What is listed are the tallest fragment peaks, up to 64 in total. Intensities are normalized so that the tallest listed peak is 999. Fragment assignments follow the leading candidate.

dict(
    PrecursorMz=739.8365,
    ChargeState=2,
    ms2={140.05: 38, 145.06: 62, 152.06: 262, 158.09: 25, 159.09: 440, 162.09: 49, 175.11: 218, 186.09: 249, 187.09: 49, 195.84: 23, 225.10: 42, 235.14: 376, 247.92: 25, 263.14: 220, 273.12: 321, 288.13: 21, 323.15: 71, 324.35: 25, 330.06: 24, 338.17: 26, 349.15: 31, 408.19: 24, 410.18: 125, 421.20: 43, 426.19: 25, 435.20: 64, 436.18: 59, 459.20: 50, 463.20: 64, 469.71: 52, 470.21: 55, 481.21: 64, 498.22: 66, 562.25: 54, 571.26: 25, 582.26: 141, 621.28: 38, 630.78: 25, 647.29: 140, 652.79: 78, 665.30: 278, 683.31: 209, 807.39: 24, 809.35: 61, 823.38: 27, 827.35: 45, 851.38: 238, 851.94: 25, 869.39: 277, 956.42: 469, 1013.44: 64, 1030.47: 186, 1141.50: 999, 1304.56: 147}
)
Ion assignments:
158.09,y1-NH3
159.09,W immonium
288.13,b2
498.22,b8-H2O++
562.25,b9-H2O++
571.26,b9++
652.79,b10++
809.35,b7-H2O
827.35,b7
1013.44,b8
1141.50,b9
1304.56,b10
First choice: WTN[Deamidated]MVHGWQYR
Confidence: 50%

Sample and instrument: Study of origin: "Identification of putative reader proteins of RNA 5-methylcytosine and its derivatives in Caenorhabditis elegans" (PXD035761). Biological source: Caenorhabditis elegans. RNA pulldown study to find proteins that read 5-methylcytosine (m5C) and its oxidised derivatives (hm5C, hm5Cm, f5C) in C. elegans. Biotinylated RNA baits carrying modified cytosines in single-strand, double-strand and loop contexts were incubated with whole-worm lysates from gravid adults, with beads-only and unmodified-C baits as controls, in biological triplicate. Sample details: material: whole worm lysate, RNA bait pulldown; time: gravid adult; medium: NGM plates with E. coli HB101. The proteins were cleaved with trypsin. Data acquired on Q Exactive. Fragment peaks have been charge-reduced to 1+ wherever their charge could be determined.